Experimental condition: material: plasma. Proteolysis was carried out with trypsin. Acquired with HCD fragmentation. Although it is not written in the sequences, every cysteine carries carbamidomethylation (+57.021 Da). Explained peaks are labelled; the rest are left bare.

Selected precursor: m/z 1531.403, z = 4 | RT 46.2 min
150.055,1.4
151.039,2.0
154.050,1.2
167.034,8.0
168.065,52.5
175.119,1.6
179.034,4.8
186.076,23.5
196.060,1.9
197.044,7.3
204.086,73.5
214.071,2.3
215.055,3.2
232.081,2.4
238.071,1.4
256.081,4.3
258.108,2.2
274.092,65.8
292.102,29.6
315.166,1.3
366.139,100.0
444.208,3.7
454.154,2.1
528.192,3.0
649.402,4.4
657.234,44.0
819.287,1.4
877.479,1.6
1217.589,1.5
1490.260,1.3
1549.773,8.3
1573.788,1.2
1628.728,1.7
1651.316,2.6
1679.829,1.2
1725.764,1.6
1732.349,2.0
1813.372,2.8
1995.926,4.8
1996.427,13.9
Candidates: unidentified
Precursor neutral mass: 6121.583 Da